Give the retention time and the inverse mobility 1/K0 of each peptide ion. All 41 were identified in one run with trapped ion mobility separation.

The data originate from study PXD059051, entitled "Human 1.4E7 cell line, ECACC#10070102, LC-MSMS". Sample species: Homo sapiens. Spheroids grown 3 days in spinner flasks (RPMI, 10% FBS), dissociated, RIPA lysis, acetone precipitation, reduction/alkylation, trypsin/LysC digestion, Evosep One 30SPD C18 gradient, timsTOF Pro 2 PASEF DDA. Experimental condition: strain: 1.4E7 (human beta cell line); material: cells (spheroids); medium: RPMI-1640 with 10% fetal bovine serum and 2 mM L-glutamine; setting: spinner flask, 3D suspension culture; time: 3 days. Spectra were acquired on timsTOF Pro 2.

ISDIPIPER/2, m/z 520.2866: 22.4 min, 1/K0 0.824
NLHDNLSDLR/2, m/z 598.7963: 15.5 min, 1/K0 0.912
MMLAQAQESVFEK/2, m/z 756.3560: 28.1 min, 1/K0 1.012
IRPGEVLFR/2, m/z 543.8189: 20.8 min, 1/K0 0.895
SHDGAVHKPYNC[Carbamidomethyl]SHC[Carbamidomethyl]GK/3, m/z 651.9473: 4.3 min, 1/K0 0.833
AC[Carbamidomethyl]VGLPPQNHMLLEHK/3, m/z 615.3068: 18.9 min, 1/K0 0.821
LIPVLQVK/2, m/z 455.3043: 29.8 min, 1/K0 0.795
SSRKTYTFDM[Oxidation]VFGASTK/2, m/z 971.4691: 34.6 min, 1/K0 1.223
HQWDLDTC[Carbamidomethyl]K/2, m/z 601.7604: 13.5 min, 1/K0 0.907
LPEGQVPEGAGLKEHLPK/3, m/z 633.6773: 18.5 min, 1/K0 0.925
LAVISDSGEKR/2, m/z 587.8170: 10.2 min, 1/K0 0.913
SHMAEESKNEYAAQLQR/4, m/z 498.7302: 10.8 min, 1/K0 0.775
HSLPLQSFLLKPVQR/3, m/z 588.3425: 31.4 min, 1/K0 0.910
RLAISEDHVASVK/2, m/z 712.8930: 11.8 min, 1/K0 1.004
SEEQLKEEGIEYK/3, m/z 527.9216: 13.5 min, 1/K0 0.797
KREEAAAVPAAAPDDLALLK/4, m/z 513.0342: 26.4 min, 1/K0 0.845
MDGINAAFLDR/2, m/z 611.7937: 30.9 min, 1/K0 0.889
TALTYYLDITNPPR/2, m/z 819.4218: 35.9 min, 1/K0 1.066
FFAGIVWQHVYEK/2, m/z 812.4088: 33.9 min, 1/K0 1.106
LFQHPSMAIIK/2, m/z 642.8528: 23.3 min, 1/K0 0.975
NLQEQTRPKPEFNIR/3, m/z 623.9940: 14.9 min, 1/K0 0.848
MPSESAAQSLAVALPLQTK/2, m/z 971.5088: 34.6 min, 1/K0 1.157
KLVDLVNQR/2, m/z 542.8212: 16.2 min, 1/K0 0.873
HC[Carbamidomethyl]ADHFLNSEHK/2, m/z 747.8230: 6.3 min, 1/K0 0.978
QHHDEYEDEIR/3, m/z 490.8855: 8.2 min, 1/K0 0.772
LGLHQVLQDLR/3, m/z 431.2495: 30.4 min, 1/K0 0.758
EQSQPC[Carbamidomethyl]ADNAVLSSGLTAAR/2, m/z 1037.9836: 24.3 min, 1/K0 1.187
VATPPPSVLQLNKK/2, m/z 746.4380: 19.7 min, 1/K0 1.018
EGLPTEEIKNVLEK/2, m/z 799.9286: 30.9 min, 1/K0 1.088
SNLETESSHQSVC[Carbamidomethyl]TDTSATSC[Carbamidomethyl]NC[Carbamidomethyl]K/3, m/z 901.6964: 9.3 min, 1/K0 1.079
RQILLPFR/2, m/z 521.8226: 25.6 min, 1/K0 0.845
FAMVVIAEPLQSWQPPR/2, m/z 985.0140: 41.0 min, 1/K0 1.171
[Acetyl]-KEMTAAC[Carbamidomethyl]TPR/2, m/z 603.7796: 20.3 min, 1/K0 0.898
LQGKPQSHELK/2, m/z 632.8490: 4.9 min, 1/K0 0.928
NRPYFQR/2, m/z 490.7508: 8.2 min, 1/K0 0.821
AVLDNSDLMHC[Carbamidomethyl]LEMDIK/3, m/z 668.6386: 37.3 min, 1/K0 0.838
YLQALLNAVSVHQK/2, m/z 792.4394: 32.0 min, 1/K0 1.135
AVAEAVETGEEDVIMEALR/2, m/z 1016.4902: 39.7 min, 1/K0 1.169
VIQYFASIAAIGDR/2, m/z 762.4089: 36.5 min, 1/K0 1.097
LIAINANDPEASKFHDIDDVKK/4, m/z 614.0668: 21.9 min, 1/K0 0.871
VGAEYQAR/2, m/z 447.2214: 6.8 min, 1/K0 0.762